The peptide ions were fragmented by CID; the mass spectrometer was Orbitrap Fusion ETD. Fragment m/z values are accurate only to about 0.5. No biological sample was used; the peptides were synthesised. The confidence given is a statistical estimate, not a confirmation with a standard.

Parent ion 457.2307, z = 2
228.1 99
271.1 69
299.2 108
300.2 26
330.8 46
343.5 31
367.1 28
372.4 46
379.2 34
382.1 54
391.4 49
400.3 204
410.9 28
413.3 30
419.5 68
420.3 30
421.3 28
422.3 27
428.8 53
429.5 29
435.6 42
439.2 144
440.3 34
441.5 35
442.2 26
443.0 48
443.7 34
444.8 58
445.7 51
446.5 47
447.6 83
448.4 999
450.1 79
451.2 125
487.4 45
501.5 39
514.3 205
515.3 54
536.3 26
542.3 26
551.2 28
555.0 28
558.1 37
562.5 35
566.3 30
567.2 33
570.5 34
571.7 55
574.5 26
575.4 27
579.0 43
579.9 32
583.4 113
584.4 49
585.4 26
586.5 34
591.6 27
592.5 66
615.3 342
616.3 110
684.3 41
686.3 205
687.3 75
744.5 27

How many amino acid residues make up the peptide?
Residues: 10.

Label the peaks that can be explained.
b3 at 228.1, a4 at 271.1, b4 at 299.2, y4 at 367.1, b5 or y8^2 at 400.3, p-18^2 at 448.4, y5 at 514.3, y5 iso1 at 515.3, y6 at 615.3, y6 iso1 at 616.3, b7 at 684.3, y7 at 686.3, y7 iso1 at 687.3

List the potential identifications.
  GGLATFHGPG | 0.99

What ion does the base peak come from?
At m/z 448.4 the ion is p-18^2, which denotes the whole peptide after loss of water.

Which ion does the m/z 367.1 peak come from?
The ion at m/z 367.1 is y4, corresponding to the last 4 residues (HGPG), charge 1+.

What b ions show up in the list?
b3, b4 and b7.